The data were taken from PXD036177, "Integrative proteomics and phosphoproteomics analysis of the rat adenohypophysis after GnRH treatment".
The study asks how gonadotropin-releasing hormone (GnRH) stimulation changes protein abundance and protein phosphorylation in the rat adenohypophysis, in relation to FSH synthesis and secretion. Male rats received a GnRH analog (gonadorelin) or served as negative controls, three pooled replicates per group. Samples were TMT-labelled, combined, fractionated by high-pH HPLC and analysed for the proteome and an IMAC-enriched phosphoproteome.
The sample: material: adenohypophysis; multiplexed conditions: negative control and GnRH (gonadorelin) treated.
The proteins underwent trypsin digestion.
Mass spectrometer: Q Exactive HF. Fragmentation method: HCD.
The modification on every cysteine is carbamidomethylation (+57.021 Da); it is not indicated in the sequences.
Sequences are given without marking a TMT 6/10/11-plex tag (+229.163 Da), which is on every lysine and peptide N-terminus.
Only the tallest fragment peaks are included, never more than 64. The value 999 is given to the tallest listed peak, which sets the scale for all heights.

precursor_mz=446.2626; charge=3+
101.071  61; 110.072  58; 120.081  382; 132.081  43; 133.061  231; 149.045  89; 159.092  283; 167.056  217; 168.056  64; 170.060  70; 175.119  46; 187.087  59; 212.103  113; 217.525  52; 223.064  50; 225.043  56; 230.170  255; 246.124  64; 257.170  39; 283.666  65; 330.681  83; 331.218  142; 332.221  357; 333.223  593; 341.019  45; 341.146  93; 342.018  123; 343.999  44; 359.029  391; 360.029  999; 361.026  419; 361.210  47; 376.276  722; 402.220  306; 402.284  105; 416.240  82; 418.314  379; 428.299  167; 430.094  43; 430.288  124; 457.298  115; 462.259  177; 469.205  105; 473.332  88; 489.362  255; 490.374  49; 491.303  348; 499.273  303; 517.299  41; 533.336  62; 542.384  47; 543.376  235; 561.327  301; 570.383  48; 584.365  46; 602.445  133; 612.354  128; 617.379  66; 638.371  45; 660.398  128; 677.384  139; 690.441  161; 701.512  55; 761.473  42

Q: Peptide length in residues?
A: Length: 7 residues.

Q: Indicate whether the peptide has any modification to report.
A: No, nothing to report.

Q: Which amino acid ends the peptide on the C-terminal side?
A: Lysine, i.e. K.

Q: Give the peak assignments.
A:
y1: 376.276
y2: 491.303
y3: 677.384
b1: 361.210
b2: 462.259
b3: 561.327
b4: 660.398
y3-17^2: 330.681
a3: 533.336
immonium W: 159.092
cleaved tag: 230.170

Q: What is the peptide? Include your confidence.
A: MTVVWDK
Posterior probability: 0.98